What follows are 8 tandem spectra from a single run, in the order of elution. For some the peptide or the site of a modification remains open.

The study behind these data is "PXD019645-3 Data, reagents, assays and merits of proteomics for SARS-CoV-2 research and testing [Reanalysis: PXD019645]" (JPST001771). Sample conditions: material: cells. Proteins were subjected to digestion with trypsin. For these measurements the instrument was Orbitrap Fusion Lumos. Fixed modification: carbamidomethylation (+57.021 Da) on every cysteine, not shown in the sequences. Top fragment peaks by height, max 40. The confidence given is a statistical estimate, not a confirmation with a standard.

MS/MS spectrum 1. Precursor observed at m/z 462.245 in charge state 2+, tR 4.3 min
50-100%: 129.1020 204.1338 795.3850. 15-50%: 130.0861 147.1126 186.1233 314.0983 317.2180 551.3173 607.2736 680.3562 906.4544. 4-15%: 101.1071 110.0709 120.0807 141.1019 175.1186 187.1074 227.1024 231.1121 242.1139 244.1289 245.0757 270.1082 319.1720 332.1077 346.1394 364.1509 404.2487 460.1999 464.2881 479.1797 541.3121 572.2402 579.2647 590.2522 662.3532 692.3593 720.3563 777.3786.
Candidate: KDESFLGK (confidence 0.99)
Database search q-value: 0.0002
Matched peaks: 101.11 = a1, 120.08 = immonium F, 129.10 = y1-H2O, 130.09 = y1-NH3, 147.11 = y1, 186.12 = y2-H2O, 187.11 = y2-NH3, 204.13 = y2, 227.10 = b2-NH3, 244.13 = b2, 245.08 = int. DE, 314.10 = int. DES-H2O, 317.22 = y3, 332.11 = int. DES, 346.14 = int. ESF-H2O, 364.15 = int. ESF, 460.20 = b4, 464.29 = y4, 479.18 = int. DESF, 551.32 = y5, 590.25 = b5-NH3, 607.27 = b5, 662.35 = y6-H2O, 680.36 = y6, 692.36 = a6, 720.36 = b6, 777.38 = b7, 795.39 = y7

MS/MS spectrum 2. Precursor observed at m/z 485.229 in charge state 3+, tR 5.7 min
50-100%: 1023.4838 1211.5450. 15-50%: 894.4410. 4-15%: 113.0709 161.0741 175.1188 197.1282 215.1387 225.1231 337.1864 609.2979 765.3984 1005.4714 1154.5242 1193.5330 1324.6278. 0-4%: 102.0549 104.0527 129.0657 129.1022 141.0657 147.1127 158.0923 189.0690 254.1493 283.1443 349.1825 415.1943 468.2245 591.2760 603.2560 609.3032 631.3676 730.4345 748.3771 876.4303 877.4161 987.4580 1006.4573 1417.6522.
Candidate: ELGMEERPYSSR (confidence 0.99)
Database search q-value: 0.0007
Matched peaks: 102.05 = a1, 104.05 = immonium M, 158.09 = y1-NH3, 161.07 = int. GM-CO, 175.12 = y1, 189.07 = int. GM, 215.14 = a2, 225.12 = b2-H2O, 349.18 = y3, 415.19 = int. EER, 609.30 = y5, 748.38 = y6-NH3, 765.40 = y6, 876.43 = y7-H2O, 877.42 = y7-NH3, 894.44 = y7, 1005.47 = y8-H2O, 1006.46 = y8-NH3, 1023.48 = y8, 1154.52 = y9, 1193.53 = y10-H2O, 1211.55 = y10, 1324.63 = y11

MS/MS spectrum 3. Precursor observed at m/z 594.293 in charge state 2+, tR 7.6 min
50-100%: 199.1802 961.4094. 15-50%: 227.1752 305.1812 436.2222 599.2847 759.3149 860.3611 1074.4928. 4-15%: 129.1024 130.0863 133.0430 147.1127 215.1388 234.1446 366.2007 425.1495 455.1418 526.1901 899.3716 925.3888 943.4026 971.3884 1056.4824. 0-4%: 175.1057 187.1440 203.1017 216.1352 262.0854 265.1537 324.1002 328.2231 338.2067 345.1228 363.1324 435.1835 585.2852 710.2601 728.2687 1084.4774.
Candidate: ILTTCYMASK (confidence 0.99)
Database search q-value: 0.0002
Matched peaks: 129.10 = y1-H2O, 130.09 = y1-NH3, 133.04 = immonium C(cam), 147.11 = y1, 175.11 = int. TT-CO, 187.14 = int. LT-CO, 199.18 = a2, 203.10 = int. TT, 215.14 = int. LT, 216.14 = y2-H2O, 227.18 = b2, 234.14 = y2, 262.09 = int. TC, 305.18 = y3, 324.10 = int. CY, 328.22 = b3, 345.12 = int. TTC-H2O, 363.13 = int. TTC, 425.15 = int. TCY, 436.22 = y4, 455.14 = int. CYM, 585.29 = p-H2O++, 599.28 = y5, 759.31 = y6, 860.36 = y7, 943.40 = y8-H2O, 961.41 = y8, 1056.48 = y9-H2O, 1074.49 = y9

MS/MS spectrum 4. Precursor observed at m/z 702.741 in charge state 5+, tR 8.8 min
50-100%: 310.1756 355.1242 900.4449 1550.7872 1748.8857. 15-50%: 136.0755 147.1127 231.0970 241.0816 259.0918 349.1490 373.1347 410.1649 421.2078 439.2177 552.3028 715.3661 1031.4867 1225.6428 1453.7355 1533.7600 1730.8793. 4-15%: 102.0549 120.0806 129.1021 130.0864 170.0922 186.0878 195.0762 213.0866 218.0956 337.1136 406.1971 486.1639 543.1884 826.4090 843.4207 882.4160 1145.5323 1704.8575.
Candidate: LSSAHNGGSAFGAAGYGGAQPTPPMPTRPVSFHER (confidence 0.60)
Matched peaks: 102.05 = immonium E, 120.08 = immonium F, 136.08 = immonium Y, 186.09 = int. GGA, 349.15 = int. AGYG, 900.44 = y26+++, 1225.64 = y10, 1453.74 = y12, 1533.76 = y13-NH3, 1550.79 = y13, 1730.88 = y15-H2O, 1748.89 = y15

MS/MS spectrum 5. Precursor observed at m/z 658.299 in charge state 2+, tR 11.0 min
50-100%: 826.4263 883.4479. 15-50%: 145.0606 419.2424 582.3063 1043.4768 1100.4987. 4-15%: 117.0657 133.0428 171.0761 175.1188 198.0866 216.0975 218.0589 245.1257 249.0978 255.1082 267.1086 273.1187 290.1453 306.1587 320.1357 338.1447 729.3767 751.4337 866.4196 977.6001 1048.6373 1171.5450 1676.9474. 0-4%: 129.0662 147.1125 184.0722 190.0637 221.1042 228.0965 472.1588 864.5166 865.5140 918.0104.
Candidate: SGAGCGPFYLMR (confidence 0.99)
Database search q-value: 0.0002
Matched peaks: 117.07 = a2, 129.07 = int. GA, 133.04 = immonium C(cam), 145.06 = b2, 175.12 = y1, 190.06 = int. GC-CO, 198.09 = b3-H2O, 216.10 = b3, 218.06 = int. GC, 245.13 = a4, 255.11 = b4-H2O, 273.12 = b4, 306.16 = y2, 419.24 = y3, 472.16 = b6-H2O, 582.31 = y4, 729.38 = y5, 826.43 = y6, 866.42 = y7-NH3, 883.45 = y7, 1043.48 = y8, 1100.50 = y9, 1171.55 = y10

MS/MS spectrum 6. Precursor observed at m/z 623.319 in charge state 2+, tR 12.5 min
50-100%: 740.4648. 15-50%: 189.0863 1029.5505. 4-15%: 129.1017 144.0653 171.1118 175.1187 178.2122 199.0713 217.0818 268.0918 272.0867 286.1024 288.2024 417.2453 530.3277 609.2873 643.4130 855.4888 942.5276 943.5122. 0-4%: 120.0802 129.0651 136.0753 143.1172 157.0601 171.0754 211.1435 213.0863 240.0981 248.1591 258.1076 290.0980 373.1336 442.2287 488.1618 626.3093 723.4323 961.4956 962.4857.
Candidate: DTSSDPLLELR (confidence 0.99)
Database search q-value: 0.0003
Matched peaks: 175.12 = y1, 189.09 = a2, 199.07 = b2-H2O, 211.14 = int. PL, 213.09 = int. DP, 217.08 = b2, 272.09 = int. SSD-H2O, 286.10 = b3-H2O, 288.20 = y2, 290.10 = int. SSD, 373.13 = b4-H2O, 417.25 = y3, 488.16 = b5-H2O, 530.33 = y4, 643.41 = y5, 723.43 = y6-NH3, 740.46 = y6, 855.49 = y7, 942.53 = y8, 1029.55 = y9

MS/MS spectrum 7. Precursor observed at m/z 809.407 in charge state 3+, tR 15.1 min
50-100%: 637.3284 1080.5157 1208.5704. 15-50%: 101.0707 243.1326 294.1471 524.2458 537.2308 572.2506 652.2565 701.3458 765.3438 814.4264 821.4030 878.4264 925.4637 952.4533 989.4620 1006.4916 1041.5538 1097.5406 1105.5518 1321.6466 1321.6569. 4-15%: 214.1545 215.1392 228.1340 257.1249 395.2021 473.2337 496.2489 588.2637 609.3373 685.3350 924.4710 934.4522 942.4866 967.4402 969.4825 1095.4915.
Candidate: LESGHLPSMQQLVQILDNEM(+15.99)K (confidence 0.99)
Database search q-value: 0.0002
Matched peaks: 101.07 = immonium Q, 215.14 = a2, 228.13 = int. VQ, 243.13 = b2, 257.12 = int. QQ, 294.15 = y2, 395.20 = int. SGHL, 473.23 = y4-CH4SO, 496.25 = a5, 524.25 = b5, 537.23 = y4, 572.25 = int. PSMQQ, 588.26 = y5-CH4SO, 609.34 = a6, 637.33 = b6, 652.26 = y5, 685.34 = int. PSMQQL, 701.35 = y6-CH4SO, 765.34 = y6, 814.43 = y7-CH4SO, 821.40 = b8, 878.43 = y7, 934.45 = b9-H2O, 942.49 = y8-CH4SO, 952.45 = b9, 989.46 = y8-NH3, 1006.49 = y8, 1041.55 = y9-CH4SO, 1080.52 = b10, 1105.55 = y9, 1208.57 = b11, 1321.66 = b12

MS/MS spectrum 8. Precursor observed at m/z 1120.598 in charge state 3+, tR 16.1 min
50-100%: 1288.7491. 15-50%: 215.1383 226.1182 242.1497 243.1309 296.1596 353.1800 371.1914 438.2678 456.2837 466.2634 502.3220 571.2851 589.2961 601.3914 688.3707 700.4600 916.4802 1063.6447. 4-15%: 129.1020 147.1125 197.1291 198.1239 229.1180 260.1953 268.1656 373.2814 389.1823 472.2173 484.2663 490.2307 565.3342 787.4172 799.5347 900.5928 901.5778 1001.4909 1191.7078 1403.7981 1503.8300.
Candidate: ELAGIVCTLNSENKVDLTNPQYTVVVEIIK (confidence 0.90)
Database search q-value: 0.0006
Matched peaks: 129.10 = y1-H2O, 147.11 = y1, 198.12 = int. PQ-CO, 215.14 = a2, 226.12 = int. PQ, 229.12 = int. DL, 242.15 = int. LAG, 243.13 = b2, 260.20 = y2, 296.16 = b3-H2O, 353.18 = b4-H2O, 371.19 = b4, 373.28 = y3, 389.18 = int. PQY, 456.28 = int. KVDL, 466.26 = b5-H2O, 490.23 = int. PQYT, 502.32 = y4, 565.33 = b6-H2O, 589.30 = int. PQYTV, 601.39 = y5, 688.37 = int. PQYTVV, 700.46 = y6, 799.53 = y7, 900.59 = y8, 1063.64 = y9, 1191.71 = y10, 1288.75 = y11, 1503.83 = y13